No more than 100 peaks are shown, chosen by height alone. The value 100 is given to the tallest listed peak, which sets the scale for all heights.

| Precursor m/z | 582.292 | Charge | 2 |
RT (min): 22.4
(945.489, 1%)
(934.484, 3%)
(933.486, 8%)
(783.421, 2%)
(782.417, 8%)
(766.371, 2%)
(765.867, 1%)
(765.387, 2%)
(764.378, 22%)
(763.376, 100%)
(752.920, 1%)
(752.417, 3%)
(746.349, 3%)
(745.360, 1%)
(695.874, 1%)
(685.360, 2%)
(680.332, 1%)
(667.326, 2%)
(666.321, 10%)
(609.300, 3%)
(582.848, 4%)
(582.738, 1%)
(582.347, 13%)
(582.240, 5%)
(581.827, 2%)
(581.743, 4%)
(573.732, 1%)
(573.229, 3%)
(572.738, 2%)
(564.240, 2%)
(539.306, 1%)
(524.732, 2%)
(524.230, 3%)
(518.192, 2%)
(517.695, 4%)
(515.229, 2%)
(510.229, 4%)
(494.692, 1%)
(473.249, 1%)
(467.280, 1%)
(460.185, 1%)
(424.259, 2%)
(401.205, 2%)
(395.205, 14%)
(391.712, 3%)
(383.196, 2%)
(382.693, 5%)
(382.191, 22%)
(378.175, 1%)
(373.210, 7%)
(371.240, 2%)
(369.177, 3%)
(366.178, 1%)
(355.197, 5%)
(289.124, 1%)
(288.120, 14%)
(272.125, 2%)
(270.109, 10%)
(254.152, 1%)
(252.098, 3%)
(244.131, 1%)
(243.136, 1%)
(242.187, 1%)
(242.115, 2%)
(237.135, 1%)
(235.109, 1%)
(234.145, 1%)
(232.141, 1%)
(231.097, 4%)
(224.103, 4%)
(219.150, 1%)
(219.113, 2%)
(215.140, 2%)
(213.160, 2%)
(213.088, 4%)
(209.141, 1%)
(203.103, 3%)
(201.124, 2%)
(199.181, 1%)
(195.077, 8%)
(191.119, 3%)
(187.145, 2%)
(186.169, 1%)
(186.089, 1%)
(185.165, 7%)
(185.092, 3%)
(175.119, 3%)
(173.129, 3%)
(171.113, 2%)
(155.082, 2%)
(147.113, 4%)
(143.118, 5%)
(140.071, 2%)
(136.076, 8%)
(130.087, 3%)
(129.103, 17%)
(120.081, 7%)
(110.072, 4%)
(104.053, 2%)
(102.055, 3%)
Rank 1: ETGLPGVDYGR - secure, 99%
Mods: none | Chemical formula: C50H78N14O18 | Calculated mass: 1162.5619 Da | Matched intensity: 60% | Bond coverage: 9 of 10 | Source protein: Methyl-coenzyme M reductase subunit beta (mcrB, Q6LWZ9) | Protein positions: 341-351 | Organism: Methanococcus maripaludis | Neutral mass: 1162.569 Da | Specificity: one end was not made by the enzyme | Order not shown by the fragments: E1-T2
Fragment ions: 763.376 y7, 764.378 y7 M+1, 382.191 y7(2+), 395.205 y3, 288.120 b3, 270.109 b3-H2O, 666.321 y6, 933.486 y9, 136.076 imm(Y), 373.210 a4, 143.118 internal-GL-CO, 382.693 y7(2+) M+1, 510.229 y4, 213.088 b2-H2O, 231.097 b2, 934.484 y9 M+1, 175.119 y1, 369.177 internal-PGVD, 609.300 y5, 746.349 y7-NH3, 203.103 a2, 102.055 a1, 155.082 internal-PG, 667.326 y6 M+1, 272.125 internal-GVD, 383.196 y7(2+) M+2, 401.205 b4, 765.387 y7 M+2, 171.113 internal-GL, 254.152 internal-PGV, 289.124 b3 M+1, 745.360 y7-H2O, 232.141 y2, 378.175 y3-NH3

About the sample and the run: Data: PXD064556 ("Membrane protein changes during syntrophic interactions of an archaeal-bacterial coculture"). The study's record names Nitratidesulfovibrio vulgaris str. Hildenborough and Methanococcus maripaludis S2. Conditions of this sample: treatment: monoculture; material: whole cells; medium: CCMA medium, anaerobic, 37 °C; time: stationary phase. Protease: trypsin. The instrument in this experiment was Orbitrap Exploris 480; ions were fragmented by HCD.